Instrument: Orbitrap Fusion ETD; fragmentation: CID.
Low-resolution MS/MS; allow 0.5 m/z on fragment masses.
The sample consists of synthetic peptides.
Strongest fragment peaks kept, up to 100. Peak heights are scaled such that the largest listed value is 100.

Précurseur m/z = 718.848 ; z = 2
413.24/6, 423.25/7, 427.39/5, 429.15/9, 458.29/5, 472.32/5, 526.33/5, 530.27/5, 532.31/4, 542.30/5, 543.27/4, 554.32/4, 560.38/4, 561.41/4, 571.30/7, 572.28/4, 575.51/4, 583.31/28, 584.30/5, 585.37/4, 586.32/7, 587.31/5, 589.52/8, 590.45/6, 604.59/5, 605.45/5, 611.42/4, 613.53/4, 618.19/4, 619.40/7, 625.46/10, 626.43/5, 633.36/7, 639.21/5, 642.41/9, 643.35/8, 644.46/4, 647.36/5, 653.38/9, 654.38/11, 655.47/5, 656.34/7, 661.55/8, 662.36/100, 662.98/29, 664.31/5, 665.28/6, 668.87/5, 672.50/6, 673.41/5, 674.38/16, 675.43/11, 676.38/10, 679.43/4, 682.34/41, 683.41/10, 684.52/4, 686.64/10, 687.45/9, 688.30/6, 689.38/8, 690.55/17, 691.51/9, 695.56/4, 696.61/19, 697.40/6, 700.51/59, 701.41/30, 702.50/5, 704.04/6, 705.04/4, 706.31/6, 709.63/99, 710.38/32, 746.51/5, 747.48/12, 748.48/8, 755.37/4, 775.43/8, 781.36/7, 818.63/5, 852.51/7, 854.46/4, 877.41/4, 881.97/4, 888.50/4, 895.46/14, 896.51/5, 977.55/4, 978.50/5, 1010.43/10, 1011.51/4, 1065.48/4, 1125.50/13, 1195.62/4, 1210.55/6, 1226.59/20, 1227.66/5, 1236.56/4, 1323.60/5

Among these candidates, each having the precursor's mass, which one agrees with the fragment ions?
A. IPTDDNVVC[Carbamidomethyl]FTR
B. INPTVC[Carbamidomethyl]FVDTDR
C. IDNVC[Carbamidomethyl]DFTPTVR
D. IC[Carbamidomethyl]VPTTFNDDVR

Option: A; peptide: IPTDDNVVC[Carbamidomethyl]FTR.

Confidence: high
Fragment annotation:
423.25,y3
583.31,y4
682.34,y5
781.36,y6
895.46,y7
1010.43,y8
1125.50,y9
1226.59,y10
1323.60,y11
662.36,y11++
542.30,b5
656.34,b6
755.37,b7
854.46,b8
664.31,y5-H2O
665.28,y5-NH3
877.41,y7-H2O
653.38,y11-H2O++
709.63,precursor-H2O++
584.30,y4 isotope
683.41,y5 isotope
896.51,y7 isotope
1011.51,y8 isotope
1227.66,y10 isotope